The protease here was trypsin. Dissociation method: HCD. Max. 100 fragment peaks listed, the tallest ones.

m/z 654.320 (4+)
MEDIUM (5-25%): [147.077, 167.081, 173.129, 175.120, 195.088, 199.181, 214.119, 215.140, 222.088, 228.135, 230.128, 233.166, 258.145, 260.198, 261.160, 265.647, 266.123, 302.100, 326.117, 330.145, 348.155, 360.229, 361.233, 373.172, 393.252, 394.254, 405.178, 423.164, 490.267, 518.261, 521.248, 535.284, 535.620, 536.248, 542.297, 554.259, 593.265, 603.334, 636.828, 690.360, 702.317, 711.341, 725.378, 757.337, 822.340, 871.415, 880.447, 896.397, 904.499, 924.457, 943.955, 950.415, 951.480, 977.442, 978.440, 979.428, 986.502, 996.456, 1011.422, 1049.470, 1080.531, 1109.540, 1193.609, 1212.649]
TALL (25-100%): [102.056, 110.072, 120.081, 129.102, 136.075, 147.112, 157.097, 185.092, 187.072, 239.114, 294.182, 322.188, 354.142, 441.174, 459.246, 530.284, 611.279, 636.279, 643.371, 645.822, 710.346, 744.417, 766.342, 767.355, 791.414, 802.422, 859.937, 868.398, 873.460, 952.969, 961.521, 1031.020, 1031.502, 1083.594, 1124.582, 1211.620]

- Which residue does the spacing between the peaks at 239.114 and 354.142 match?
  Delta = 115.028; match: aspartate (D) (residue mass 115.027).

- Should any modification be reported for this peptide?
  No, none to report.

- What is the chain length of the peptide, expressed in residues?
  Residue count: 24.

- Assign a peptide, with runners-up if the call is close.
  THDSIGVGEDGPTHQPIETLAHFR, probability 99%

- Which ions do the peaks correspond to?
  102.056 → immonium E
110.072 → immonium H
120.081 → immonium F
129.102 → internal-GV-28
157.097 → internal-GV
175.120 → y1
187.072 → internal-GE
214.119 → internal-GVG
215.140 → internal-TL
230.128 → y3^2
239.114 → b2
258.145 → internal-SIG
265.647 → y4^2
266.123 → internal-HQ
302.100 → internal-GED
322.188 → y2
354.142 → b3
373.172 → internal-DSIG
423.164 → b4-18
441.174 → b4
459.246 → y3
530.284 → y4
535.284 → y14^3
535.620 → y14^3 M+1
536.248 → b5-18
542.297 → y9^2
554.259 → b5
593.265 → b6-18
611.279 → b6
643.371 → y5
702.317 → b14^2
710.346 → b7
725.378 → y12^2
744.417 → y6
757.337 → b15-18^2
766.342 → b15^2
802.422 → y14^2
859.937 → y15^2
871.415 → b17^2
873.460 → y7
924.457 → y16^2
943.955 → y17-18^2
952.969 → y17^2
977.442 → b19-18^2
1031.020 → y19^2
1083.594 → y9

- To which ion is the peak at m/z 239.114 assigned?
  It is b2 at m/z 239.114: the first 2 residues (TH), charge 1+.

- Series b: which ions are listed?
  b2, b3, b4, b5, b6, b7, b14, b15 and b17.

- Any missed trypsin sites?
  Zero.

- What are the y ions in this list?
  y1, y2, y3, y4, y5, y6, y7, y9, y12, y14, y15, y16, y17 and y19.